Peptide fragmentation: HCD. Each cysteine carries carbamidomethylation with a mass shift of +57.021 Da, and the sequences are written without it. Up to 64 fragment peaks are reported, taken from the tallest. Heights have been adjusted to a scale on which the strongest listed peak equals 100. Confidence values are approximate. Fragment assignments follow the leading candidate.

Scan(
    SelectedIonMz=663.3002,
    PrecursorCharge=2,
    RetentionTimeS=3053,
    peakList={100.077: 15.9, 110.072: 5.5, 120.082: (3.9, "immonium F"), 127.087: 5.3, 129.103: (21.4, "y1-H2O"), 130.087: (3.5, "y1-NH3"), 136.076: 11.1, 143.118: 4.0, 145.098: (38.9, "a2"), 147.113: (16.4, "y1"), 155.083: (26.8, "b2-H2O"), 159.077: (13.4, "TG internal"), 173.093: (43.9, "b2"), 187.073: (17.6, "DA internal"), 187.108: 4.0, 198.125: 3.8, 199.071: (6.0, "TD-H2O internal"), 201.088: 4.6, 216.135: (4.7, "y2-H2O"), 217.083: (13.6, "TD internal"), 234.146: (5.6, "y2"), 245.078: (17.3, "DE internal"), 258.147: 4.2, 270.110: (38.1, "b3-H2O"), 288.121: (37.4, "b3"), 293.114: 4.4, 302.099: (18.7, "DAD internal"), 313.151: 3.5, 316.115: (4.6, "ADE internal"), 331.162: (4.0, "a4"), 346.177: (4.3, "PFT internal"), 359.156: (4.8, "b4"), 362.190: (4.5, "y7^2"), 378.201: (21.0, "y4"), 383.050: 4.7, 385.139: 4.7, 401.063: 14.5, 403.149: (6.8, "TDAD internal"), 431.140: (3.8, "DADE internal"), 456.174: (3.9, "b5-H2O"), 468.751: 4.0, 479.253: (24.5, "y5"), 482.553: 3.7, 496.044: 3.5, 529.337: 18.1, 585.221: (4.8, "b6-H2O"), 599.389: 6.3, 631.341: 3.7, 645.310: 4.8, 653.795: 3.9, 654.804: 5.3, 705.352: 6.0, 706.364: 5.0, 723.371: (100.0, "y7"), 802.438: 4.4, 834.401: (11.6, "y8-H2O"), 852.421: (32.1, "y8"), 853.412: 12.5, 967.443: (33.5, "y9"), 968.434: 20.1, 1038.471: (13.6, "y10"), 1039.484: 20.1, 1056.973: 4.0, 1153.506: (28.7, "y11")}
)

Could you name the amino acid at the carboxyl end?
K, lysine.

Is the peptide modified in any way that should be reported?
No modification to report.

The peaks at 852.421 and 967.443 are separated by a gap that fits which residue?
The separation is 115.022, consistent with aspartate (D) at residue mass 115.027.

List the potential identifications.
1. ATDADEPFTGSSK	99%

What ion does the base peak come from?
m/z 723.371 = y7; the last 7 residues (PFTGSSK), charge 1+.

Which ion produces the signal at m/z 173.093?
m/z 173.093: b2, the first 2 residues (AT), charge 1+.

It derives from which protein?
Cadherin-17 (CDH17, Q12864), residues 474 to 486.

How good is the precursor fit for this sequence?
The computed m/z is 663.2964; the error is therefore +5.7 ppm.